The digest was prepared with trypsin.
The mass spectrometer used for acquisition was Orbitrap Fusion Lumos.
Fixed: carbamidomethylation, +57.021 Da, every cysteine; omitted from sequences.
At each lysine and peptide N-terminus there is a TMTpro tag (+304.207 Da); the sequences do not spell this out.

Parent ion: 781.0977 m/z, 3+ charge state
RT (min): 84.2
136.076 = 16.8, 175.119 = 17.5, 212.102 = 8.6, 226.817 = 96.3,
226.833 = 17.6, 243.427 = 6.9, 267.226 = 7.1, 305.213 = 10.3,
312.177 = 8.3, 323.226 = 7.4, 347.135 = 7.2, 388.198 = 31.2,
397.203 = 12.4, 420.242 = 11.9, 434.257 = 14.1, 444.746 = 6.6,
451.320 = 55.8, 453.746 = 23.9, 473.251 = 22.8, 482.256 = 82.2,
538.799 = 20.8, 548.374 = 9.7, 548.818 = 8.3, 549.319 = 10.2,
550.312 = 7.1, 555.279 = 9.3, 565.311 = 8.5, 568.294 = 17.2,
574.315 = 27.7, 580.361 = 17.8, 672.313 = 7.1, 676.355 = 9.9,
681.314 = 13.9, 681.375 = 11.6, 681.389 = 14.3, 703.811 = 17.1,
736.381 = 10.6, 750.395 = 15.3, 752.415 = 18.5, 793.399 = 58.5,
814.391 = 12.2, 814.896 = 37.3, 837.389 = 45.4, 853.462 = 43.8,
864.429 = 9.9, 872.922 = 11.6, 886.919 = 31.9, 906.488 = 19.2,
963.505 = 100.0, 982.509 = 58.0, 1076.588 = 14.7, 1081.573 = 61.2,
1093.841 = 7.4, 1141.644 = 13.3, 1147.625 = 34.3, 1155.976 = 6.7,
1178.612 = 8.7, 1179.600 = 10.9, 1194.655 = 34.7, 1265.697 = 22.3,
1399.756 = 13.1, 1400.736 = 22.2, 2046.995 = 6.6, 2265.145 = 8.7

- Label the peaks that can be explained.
  175.119 y1 | 305.213 intact tag | 312.177 y2 | 434.257 b1 | 550.312 a3 | 568.294 y4 | 681.375 y5 | 736.381 b5 | 752.415 y6 | 793.399 b6 | 853.462 y7 | 906.488 b7 | 963.505 b8 | 982.509 y8 | 1076.588 b9 | 1081.573 y9 | 1147.625 b10 | 1194.655 y10 | 1265.697 y11

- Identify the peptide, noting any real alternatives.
  ESGGTGLGLAIVETAIQQHR
Probability: 99%
Close rivals: none